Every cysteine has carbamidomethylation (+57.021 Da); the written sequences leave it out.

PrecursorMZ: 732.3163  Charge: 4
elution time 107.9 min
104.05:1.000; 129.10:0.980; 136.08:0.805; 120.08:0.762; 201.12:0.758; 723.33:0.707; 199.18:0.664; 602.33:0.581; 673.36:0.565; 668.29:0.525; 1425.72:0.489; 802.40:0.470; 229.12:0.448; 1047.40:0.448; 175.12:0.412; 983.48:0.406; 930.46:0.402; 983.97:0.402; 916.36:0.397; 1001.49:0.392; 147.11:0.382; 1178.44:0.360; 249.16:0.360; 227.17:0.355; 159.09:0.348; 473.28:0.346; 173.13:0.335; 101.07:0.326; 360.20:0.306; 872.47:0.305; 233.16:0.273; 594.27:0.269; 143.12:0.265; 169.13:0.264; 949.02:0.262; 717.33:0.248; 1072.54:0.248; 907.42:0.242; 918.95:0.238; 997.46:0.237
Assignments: 104.05 [immonium M], 120.08 [b2-H2O++], 602.33 [y5+], 673.36 [y6+], 802.40 [y7+], 1047.40 [b9+], 175.12 [y1+], 930.46 [y8+], 916.36 [b8+], 1001.49 [y9+], 1178.44 [b10+], 473.28 [y4+], 101.07 [immonium Q], 360.20 [y3+], 1072.54 [y10+]
Putative IDs:
1. KQDDADQDMMMAGMASQAAQEAEINAR, 90%
Matched intensity: 40%; Protein match: Laminin subunit gamma-1 (LAMC1, P11047); Residues: 1478-1504; Protein's organism: Homo sapiens; Measured neutral mass: 2925.236 Da; Residues whose order the peaks leave open: K1-D8, M11-Q17, N25-A26

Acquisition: The sample comes from Homo sapiens. Experimental condition: method: strong cation exchange fractionation; extract: strong cation exchange peptide fraction; fraction: SCX fraction 4. Protein digestion was performed with trypsin. The fragments were produced by HCD.